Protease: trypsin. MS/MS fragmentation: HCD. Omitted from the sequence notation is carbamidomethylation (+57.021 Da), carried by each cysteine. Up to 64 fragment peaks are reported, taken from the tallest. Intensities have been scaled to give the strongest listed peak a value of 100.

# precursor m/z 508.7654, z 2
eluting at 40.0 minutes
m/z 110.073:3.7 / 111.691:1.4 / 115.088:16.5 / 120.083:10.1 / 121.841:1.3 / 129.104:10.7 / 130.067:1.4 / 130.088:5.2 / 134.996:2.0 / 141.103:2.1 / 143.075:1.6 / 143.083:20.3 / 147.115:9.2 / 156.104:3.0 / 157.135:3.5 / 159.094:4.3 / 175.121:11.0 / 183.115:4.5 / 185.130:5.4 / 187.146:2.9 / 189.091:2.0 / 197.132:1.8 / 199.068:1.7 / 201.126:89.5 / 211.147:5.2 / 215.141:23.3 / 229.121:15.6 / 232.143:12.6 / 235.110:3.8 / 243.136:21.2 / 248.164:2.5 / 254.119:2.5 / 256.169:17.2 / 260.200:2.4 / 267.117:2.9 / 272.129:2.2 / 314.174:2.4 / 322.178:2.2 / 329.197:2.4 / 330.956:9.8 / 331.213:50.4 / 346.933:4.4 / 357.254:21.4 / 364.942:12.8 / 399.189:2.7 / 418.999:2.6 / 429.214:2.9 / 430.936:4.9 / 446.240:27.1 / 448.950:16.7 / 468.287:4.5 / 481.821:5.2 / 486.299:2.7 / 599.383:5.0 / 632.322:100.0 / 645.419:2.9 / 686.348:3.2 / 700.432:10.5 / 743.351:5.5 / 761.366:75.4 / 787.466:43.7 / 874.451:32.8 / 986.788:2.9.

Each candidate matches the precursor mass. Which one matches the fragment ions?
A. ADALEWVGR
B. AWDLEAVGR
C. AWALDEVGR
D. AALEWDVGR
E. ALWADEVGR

Candidate D. b and y ions with a match: 3 for A, 3 for B, 3 for C, 9 for D and 4 for E.

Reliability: 0.99
What each peak is: 115.09 is a2, 143.08 is b2, 157.14 is int AL-CO, 159.09 is W immonium, 175.12 is y1, 185.13 is int AL, 215.14 is int LE-CO, 232.14 is y2, 243.14 is int LE, 256.17 is b3, 272.13 is int DVG, 314.17 is int ALE, 331.21 is y3, 429.21 is y4-NH3, 446.24 is y4, 632.32 is y5, 743.35 is y6-H2O, 761.37 is y6, 874.45 is y7